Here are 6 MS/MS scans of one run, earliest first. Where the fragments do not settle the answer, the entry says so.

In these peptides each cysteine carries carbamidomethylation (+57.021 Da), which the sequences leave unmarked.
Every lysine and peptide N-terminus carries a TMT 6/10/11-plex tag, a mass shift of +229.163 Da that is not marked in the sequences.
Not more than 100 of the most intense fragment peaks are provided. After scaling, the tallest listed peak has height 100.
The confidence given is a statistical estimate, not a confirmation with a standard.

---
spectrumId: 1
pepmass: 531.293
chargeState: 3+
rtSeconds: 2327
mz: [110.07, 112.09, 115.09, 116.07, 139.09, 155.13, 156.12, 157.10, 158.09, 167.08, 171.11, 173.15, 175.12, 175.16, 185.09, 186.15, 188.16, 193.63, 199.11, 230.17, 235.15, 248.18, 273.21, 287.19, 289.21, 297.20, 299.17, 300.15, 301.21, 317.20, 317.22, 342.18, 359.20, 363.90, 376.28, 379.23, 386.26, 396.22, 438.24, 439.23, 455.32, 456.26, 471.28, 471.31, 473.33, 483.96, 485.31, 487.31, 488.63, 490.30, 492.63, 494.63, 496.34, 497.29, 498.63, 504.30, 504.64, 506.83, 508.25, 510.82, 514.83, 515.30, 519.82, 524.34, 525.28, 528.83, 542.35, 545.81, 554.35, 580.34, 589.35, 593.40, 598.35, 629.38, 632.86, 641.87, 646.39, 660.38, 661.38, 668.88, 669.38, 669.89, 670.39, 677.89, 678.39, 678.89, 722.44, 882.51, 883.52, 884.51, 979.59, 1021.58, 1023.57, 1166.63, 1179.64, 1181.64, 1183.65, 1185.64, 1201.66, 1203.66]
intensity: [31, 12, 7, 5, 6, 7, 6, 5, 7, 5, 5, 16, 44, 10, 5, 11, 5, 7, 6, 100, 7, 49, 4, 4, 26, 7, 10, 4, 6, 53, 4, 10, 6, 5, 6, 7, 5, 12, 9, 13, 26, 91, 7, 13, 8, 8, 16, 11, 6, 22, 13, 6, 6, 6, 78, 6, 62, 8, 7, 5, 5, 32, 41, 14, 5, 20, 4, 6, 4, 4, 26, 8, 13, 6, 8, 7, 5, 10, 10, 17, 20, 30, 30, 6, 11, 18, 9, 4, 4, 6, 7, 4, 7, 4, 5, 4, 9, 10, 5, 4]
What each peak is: intact tag (230.17); y4 (456.26); precursor-H3PO4+++ (498.63); b1 (317.20); y1 (175.12); b6-H3PO4++ (519.82); b3 (515.30); a1 (289.21); y9-H3PO4++ (589.35); y7-H3PO4++ (490.30); b5++ (485.31); y4-NH3 (439.23); imm. R-NH3 (112.09); a3 (487.31); y3-NH3 (342.18); y4-H2O (438.24); y7-H3PO4 (979.59); y1-NH3 (158.09); b3-H2O (497.29); y3 (359.20); a2 (386.26)
Peptide candidates:
  SPTPKS[Phospho]PPSR (almost certain)
Calculated mass: 1590.8537 Da; Explained intensity: 44%; Protein: Alpha-parvin (PARVA, Q9NVD7); Location: 14-23

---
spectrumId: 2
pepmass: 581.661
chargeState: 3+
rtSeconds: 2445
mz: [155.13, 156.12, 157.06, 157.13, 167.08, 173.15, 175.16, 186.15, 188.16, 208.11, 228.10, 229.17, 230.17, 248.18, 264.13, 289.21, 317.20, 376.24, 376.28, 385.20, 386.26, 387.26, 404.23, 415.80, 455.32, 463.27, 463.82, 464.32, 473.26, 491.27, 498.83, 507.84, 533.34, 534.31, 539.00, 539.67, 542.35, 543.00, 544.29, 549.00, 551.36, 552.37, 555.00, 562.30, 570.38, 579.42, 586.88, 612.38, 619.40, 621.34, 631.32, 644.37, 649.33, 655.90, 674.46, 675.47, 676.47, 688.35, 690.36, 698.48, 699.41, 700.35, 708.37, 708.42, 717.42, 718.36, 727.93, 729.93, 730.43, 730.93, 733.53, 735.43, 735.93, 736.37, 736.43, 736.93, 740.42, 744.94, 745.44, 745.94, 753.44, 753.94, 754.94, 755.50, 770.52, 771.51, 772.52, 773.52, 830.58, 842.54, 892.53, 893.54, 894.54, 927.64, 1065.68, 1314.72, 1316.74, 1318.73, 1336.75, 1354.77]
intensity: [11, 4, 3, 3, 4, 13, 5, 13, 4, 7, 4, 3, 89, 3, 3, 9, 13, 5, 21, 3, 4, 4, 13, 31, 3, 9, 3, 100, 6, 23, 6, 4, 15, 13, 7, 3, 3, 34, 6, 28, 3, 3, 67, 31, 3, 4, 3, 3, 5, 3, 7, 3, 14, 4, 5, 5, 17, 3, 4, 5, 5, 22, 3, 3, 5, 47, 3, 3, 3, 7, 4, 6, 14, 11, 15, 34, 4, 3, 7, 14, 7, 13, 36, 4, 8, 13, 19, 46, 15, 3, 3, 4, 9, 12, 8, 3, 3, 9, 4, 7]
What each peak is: y4++ (464.32); intact tag (230.17); b6-H3PO4 (718.36); b4 (562.30); y3++ (415.80); precursor-H3PO4+++ (549.00); b3 (491.27); y1 (376.28); y3 (830.58); b5 (649.33); a4 (534.31); b1 (317.20); b2 (404.23); y4 (927.64); a1 (289.21); a3 (463.27); b5-H2O (631.32); b3-H2O (473.26); y5-H3PO4++ (498.83); b4-H2O (544.29); a2 (376.24); y2 (733.53); y6-H3PO4++ (542.35); a5 (621.34); int(PPK) (552.37)
Peptide candidates:
  SSSASS[Phospho]PPKK (almost certain)
Calculated mass: 1741.9584 Da; Explained intensity: 44%; Protein: Methyl-CpG-binding protein 2 (MECP2, P51608); Location: 355-364

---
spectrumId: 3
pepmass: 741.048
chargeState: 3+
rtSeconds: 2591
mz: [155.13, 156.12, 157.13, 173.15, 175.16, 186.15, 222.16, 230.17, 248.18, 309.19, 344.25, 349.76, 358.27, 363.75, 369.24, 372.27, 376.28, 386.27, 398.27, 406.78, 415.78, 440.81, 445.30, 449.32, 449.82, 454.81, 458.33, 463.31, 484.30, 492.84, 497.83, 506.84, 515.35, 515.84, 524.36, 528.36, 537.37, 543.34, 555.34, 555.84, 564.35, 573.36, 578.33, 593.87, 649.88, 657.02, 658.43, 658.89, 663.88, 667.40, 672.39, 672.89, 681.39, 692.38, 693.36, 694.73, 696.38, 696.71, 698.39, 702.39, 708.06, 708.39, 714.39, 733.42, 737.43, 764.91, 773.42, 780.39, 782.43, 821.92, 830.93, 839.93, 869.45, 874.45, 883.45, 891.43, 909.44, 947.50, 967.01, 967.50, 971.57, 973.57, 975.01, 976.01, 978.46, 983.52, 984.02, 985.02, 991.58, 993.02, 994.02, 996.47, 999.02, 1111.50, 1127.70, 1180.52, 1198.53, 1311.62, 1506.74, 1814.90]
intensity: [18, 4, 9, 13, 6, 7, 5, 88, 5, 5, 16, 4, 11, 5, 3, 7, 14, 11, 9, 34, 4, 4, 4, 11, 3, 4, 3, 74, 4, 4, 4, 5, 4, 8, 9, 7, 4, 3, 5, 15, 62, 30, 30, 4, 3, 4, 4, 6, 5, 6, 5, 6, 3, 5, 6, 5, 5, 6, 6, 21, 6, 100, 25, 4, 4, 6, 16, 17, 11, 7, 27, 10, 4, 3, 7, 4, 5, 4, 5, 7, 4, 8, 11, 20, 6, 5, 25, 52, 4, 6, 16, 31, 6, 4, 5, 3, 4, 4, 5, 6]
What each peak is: precursor-H3PO4+++ (708.39); intact tag (230.17); y2 (463.31); b6-H3PO4++ (564.35); b3-H3PO4++ (406.78); y7 (996.47); y3 (578.33); b11-H3PO4++ (830.93); y5 (780.39); b10-H3PO4++ (773.42); y1 (376.28); b1 (386.27); b2++ (372.27); b8-H3PO4++ isotope (672.89); y4 (693.36); y7-H2O (978.46); b6-H3PO4 (1127.70); y6 (909.44); b5-H3PO4++ (506.84); b8-H3PO4++ (672.39); b2-NH3++ (363.75); y10 (1311.62); y6-H2O (891.43); y8 (1111.50); y2-H2O (445.30); y9 (1198.53); y12-H3PO4++ (869.45); y9-H2O (1180.52); b12-H3PO4++ (874.45)
Peptide candidates:
  RKS[Phospho]LSDSESDDSK (more likely than not)
  RKSLS[Phospho]DSESDDSK (less likely)
These differ only in where the modification sits.
Protein: Chromobox protein homolog 3 (CBX3, Q13185); Location: 91-103

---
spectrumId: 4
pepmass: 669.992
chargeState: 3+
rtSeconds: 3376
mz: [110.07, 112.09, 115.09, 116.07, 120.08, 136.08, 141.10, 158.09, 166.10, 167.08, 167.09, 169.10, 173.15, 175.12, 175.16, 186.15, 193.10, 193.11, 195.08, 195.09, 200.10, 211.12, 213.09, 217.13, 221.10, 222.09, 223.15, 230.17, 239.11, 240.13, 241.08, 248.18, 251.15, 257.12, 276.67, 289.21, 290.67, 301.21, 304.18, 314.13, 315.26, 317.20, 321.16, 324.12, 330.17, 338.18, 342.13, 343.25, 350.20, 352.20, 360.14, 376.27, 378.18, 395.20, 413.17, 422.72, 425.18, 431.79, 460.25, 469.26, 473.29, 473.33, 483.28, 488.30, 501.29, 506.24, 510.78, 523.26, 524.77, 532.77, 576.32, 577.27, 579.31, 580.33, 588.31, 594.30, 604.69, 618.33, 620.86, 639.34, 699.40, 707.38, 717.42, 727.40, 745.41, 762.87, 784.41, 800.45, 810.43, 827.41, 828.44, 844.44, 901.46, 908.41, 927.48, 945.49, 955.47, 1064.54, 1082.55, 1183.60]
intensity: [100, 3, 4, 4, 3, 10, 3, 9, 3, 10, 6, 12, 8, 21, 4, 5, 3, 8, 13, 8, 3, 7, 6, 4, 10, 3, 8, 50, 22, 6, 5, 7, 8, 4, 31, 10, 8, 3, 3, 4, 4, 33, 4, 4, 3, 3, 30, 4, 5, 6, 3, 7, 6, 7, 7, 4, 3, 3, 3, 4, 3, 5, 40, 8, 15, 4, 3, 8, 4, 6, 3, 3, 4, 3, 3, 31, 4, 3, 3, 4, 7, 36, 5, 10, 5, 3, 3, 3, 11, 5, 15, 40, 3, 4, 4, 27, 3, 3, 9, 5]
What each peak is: imm. H (110.07); intact tag (230.17); b3-H3PO4 (483.28); y7 (844.44); y6 (707.38); b1 (317.20); y5 (594.30); y8 (945.49); int(TH) (239.11); y1 (175.12); b6-H3PO4 (828.44); a1 (289.21); imm. Y (136.08); int(TH-H2O) (221.10); b5-H3PO4 (727.40); y1-NH3 (158.09); y9 (1082.55); int(HL) (251.15); y4 (523.26); int(HL-CO) (223.15); int(TH-CO) (211.12); y3 (395.20); y9-H2O++ (532.77); int(THL) (352.20); y3-NH3 (378.18); y7-NH3 (827.41); y10 (1183.60); y7++ (422.72); y2-NH3 (321.16); y8-H2O (927.48); int(AQG) (257.12); y4-NH3 (506.24); b6-H2O (908.41); imm. R-NH3 (112.09); y2 (338.18); b4-H3PO4 (580.33); y5-NH3 (577.27); y9-H2O (1064.54); imm. F (120.08); int(AQ) (200.10)
Peptide candidates:
  SPS[Phospho]PFTHTHLAQGYR (highly likely)
  SPSPFT[Phospho]HTHLAQGYR (less likely)
These differ only in where the modification sits.
Calculated mass: 2006.9567 Da; Explained intensity: 62%; Protein: Breast cancer type 1 susceptibility protein (BRCA1, P38398); Location: 1189-1203

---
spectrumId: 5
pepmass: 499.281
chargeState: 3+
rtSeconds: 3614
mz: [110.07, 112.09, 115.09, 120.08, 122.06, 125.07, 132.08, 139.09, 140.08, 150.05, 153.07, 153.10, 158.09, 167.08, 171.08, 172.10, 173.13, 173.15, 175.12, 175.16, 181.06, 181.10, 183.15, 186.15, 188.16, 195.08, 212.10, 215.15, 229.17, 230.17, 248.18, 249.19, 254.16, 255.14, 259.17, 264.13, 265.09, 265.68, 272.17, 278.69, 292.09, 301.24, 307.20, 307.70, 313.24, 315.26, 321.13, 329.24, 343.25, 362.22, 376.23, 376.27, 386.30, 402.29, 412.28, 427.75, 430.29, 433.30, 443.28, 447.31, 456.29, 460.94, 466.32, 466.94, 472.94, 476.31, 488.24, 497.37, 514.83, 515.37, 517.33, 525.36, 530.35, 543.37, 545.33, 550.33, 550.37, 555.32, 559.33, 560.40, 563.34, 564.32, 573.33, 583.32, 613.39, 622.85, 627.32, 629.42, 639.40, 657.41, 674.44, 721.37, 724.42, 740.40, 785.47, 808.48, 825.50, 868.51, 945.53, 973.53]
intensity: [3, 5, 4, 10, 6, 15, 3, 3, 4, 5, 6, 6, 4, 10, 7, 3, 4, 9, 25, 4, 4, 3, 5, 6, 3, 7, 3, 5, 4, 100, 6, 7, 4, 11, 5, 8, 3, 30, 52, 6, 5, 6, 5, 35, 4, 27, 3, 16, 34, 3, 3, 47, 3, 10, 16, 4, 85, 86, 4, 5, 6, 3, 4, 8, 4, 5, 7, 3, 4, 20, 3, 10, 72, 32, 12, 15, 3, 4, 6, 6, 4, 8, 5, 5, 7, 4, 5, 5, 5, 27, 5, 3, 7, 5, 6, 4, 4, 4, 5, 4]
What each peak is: intact tag (230.17); y2 (433.30); b2 (430.29); y3 (530.35); y1 (376.27); b1 (343.25); b3 (543.37); y3++ (265.68); b4 (657.41); a1 (315.26); a3 (515.37); b2-H2O (412.28); b3-H2O (525.36); a2 (402.29); y4-H3PO4 (613.39); b5 (785.47); a4 (629.42); y4-H3PO4++ (307.20); b4-H2O (639.40); b6-H3PO4 (868.51)
Peptide candidates:
  ISINQT[Phospho]PGK (almost certain)
Calculated mass: 1494.8213 Da; Explained intensity: 54%; Protein: LIM domain only protein 7 (LMO7, Q8WWI1); Location: 1043-1051

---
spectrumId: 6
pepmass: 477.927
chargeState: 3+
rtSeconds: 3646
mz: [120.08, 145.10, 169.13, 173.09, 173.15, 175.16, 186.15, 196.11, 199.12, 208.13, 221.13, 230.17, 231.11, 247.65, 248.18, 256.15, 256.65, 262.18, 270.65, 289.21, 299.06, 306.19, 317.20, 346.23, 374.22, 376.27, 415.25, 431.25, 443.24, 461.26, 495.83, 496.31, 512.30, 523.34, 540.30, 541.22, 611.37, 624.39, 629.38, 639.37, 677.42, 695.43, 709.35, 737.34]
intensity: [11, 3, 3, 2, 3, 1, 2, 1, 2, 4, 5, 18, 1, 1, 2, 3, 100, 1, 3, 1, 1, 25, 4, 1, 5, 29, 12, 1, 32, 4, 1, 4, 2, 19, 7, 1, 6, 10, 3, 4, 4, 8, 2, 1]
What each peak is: b3-H3PO4 (443.24); y1 (376.27); y2 (523.34); intact tag (230.17); imm. F (120.08); y3 (624.39); y4 (695.43); b4-H3PO4 (540.30); b2 (374.22); b1 (317.20); b5-H3PO4 (639.37); y4-H2O (677.42); a5 (709.35); a1 (289.21); a2 (346.23); y2++ (262.18); b5 (737.34); b3 (541.22)
Peptide candidates:
  SGS[Phospho]PVATFK (almost certain)
Calculated mass: 1430.7576 Da; Explained intensity: 45%; Protein: Glutamate-rich WD repeat-containing protein 1 (GRWD1, Q9BQ67); Location: 342-350

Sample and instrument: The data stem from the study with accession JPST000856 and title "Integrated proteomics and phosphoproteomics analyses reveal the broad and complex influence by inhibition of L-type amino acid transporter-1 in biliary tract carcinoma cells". The sample analysed here came from Homo sapiens. Recorded for this sample: strain: HuCCT1; material: biliary tract cancer cells; extract: IMAC phosphopeptide enrichment. The peptides result from digestion with trypsin. Instrument | Q Exactive.